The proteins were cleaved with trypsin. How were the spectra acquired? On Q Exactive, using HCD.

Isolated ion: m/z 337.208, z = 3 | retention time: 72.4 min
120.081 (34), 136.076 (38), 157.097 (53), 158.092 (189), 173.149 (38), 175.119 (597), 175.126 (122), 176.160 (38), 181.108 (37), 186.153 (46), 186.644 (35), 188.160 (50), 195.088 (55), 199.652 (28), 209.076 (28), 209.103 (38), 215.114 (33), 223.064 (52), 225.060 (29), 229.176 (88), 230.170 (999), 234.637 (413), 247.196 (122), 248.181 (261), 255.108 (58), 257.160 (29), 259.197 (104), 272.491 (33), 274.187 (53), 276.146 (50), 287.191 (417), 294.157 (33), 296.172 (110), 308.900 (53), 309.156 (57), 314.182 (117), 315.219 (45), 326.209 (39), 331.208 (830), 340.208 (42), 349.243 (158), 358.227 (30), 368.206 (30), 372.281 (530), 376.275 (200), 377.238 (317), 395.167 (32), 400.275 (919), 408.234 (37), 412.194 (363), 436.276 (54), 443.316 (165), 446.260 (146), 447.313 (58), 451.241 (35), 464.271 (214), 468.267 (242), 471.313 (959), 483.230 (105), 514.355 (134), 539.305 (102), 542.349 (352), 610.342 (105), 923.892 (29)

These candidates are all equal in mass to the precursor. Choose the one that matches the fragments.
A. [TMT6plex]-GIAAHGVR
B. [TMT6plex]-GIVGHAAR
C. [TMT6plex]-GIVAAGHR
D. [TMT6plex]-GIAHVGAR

A.

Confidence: 0.99
Interpreted peaks:
internal GV	157.097
y1-NH3	158.092
y1	175.119
internal AH-CO	181.108
internal HG	195.088
internal AH	209.103
cleaved tag	230.170
y4²⁺	234.637
y2-NH3	257.160
a1	259.197
y2	274.187
b1	287.191
internal HGV	294.157
y3-NH3	314.182
y3	331.208
b5²⁺	340.208
a2	372.281
b2	400.275
a3	443.316
y4-NH3	451.241
y4	468.267
b3	471.313
a4	514.355
y5	539.305
b4	542.349
y6	610.342